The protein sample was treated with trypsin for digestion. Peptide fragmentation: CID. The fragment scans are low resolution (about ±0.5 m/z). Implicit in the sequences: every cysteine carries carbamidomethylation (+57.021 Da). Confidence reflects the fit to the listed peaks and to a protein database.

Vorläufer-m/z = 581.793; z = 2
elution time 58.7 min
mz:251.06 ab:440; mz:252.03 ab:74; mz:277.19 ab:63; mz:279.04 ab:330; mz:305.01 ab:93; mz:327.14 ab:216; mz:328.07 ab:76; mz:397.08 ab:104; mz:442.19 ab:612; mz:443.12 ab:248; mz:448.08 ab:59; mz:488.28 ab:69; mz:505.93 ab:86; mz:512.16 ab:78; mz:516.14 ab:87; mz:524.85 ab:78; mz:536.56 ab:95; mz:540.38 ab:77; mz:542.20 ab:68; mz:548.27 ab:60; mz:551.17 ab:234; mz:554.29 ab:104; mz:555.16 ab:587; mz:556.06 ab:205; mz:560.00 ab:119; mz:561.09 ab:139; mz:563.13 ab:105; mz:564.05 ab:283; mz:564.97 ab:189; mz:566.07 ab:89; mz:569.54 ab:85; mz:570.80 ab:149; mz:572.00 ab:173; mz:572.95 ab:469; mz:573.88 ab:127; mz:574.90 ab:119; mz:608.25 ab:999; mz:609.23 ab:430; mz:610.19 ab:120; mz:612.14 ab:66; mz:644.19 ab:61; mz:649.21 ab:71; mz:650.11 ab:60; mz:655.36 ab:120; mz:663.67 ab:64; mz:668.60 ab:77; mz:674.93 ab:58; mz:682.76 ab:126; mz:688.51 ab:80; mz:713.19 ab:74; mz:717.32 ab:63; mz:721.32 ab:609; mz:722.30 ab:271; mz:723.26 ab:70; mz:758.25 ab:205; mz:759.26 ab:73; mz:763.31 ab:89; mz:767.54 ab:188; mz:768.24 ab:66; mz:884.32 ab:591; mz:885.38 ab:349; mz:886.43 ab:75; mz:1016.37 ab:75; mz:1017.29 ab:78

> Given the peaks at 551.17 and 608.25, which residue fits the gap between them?
Gap: 57.08 | Match: glycine (G) | Residue mass: 57.02

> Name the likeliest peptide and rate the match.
{"DYYLGTFGVK": "99%"}

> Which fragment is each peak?
251.06 [a2+], 279.04 [b2+], 442.19 [b3+], 443.12 [b3+ isotope], 551.17 [y5+], 555.16 [b4+], 556.06 [b4+ isotope], 572.95 [parent-H2O++], 608.25 [y6+], 609.23 [y6+ isotope], 612.14 [b5+], 713.19 [b6+], 721.32 [y7+], 722.30 [y7+ isotope], 884.32 [y8+], 885.38 [y8+ isotope], 1016.37 [b9+]

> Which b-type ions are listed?
b2, b3, b4, b5, b6 and b9.

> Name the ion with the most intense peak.
What appears at m/z 608.25 is y6+, namely the last 6 residues (GTFGVK), charge 1+.

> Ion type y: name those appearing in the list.
y5, y6, y7 and y8.

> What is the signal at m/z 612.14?
The peak at m/z 612.14 belongs to b5+, i.e. the first 5 residues (DYYLG), charge 1+.